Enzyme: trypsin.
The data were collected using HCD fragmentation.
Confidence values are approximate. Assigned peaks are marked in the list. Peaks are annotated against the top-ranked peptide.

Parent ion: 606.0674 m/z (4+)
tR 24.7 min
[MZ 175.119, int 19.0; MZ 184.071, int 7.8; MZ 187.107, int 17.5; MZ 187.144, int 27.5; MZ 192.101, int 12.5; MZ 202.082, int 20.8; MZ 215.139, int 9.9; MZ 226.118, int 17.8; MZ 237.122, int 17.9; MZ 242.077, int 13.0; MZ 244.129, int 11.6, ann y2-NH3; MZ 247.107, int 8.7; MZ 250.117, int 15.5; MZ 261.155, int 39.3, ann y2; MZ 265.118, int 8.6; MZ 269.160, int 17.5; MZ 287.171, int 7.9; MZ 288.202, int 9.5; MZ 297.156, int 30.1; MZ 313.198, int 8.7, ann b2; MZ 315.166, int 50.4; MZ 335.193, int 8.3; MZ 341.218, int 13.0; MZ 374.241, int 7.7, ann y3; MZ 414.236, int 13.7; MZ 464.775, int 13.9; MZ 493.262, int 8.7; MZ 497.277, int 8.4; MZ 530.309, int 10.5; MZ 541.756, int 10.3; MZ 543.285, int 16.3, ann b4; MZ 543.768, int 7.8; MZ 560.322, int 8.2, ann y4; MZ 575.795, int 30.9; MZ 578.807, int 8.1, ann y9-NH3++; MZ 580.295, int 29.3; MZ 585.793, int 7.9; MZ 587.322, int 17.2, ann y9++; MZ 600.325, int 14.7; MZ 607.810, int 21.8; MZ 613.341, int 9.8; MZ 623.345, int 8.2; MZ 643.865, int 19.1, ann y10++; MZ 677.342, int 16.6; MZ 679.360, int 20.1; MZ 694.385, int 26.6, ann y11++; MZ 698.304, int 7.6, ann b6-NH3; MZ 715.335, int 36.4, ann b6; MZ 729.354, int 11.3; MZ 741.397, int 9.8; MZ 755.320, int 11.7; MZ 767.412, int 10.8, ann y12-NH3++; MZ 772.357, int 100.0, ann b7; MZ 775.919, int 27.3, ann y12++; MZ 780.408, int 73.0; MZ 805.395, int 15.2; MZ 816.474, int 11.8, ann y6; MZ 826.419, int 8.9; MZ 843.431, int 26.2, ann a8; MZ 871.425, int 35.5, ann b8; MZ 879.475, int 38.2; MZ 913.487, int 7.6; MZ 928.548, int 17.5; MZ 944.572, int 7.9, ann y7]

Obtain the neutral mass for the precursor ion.
Subtract 1.00728 from the m/z and multiply the result by 4: 2420.240 Da.

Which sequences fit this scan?
[Carbamyl]-LRTEGDGVYTLNDKKQWINK (confidence 99%)

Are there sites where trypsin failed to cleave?
3; cleavage was missed after R2, K14 and K15.

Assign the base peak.
The ion b7 gives the peak at m/z 772.357; it corresponds to the first 7 residues (LRTEGDG), charge 1+.

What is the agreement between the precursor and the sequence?
Theoretical m/z = 606.0685, thus error = -1.8 ppm.

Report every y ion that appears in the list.
y2, y3, y4, y6, y7, y9, y10, y11 and y12.